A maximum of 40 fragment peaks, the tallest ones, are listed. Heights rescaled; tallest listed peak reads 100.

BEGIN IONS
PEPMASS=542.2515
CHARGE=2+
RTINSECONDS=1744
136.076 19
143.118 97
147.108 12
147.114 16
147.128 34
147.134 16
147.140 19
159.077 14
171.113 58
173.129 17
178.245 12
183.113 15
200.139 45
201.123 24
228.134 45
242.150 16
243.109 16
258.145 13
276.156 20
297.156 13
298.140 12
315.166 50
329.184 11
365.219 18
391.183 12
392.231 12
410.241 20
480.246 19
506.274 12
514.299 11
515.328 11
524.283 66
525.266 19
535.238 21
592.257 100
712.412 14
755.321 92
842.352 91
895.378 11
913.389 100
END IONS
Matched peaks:
- y1+ +K, 147.11
- y2+ +E, 276.16
- y3+ +D, 391.18
- y5+ +GS, 535.24
- y6+ +G, 592.26
- y7+ +Y, 755.32
- y8+ +S, 842.35
- y9+ +A, 913.39
- b2+ +GL, 171.11
- b3+ +A, 242.15
- b4+ +S, 329.18
- y2-H2O+, 258.15
- y9-H2O+, 895.38
- a2+, 143.12
- internal-AS, 159.08
- imm(Y), 136.08
Hits: {"GLASYGGSDEK": "confident"}
Mass error: +0.4 ppm | Matched intensity: 56% | Backbone bonds with an ion: 8 of 10 | Observed mass: 1082.488 Da | Residues the ladder does not order: G1-L2, G7-S8

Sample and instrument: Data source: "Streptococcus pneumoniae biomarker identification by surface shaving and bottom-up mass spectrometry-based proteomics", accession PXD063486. The sample was obtained from Streptococcus pneumoniae. Cells grown 18 h on Columbia blood agar, washed in PBS, immobilised in LPI flow cells, surface-shaved with trypsin 20 min, overnight digestion, desalted; nanoLC C18, 90 min gradient, Orbitrap DDA HCD, label-free quantification. Recorded for this sample: strain: CCUG 17113; material: intact cells (surface-shaved peptides); medium: Columbia agar with 5% horse blood; time: 18 h (stationary phase); extract: trypsin surface shaving; method: Orbitrap Fusion Lumos, DDA. The protein sample was treated with trypsin for digestion.